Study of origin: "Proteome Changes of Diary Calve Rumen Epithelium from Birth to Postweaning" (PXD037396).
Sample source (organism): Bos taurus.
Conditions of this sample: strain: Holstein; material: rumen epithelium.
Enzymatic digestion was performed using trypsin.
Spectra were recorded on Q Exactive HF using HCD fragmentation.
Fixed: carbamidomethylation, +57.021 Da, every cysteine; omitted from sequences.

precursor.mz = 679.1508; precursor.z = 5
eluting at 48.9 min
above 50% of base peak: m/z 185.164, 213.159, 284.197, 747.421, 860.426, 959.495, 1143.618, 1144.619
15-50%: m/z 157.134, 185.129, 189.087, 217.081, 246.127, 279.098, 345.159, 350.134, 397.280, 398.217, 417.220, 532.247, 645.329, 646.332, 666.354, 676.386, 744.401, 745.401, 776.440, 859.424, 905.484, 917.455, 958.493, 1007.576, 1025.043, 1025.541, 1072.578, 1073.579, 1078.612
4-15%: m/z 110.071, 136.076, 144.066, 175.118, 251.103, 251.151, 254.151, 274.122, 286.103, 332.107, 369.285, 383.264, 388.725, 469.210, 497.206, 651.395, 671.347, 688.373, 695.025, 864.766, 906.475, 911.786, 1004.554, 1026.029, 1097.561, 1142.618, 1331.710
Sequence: IACLALGTNEYHPFTLTSAPHEETLSLHIR 90%
Modified residues: only the fixed ones
Mass error: +4.3 ppm
Intensity explained: 18%
Bond coverage: 8 of 29
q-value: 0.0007
Organism: Bos taurus
Observed mass: 3390.718 Da
Residues whose order the peaks leave open: I1-A2, L4-L6, G7-T8, N9-H12, P13-T17, S18-A19, P20-I29
Annotated peaks:
* 175.118 = y1 +R
* 1331.710 = y11
* 666.354 = y11++
* 745.401 = y13++ +SA
* 1025.043 = y18++
* 864.766 = y22+++
* 917.455 = y24+++ +GT
* 185.129 = b2 +IA
* 345.159 = b3 +C
* 157.134 = a2
* 110.071 = immonium H
* 136.076 = immonium Y
* 1025.541 = y18++ 13C
Looks chimeric with: LVAIVDVIDQNR, 2+, precursor 677.89. Ions: b2 213.159, b3 284.197, b4 397.280, y3 417.220, y4 532.247, y5 645.329, y6 744.401, y7 859.424, y8 958.493, y10 1142.618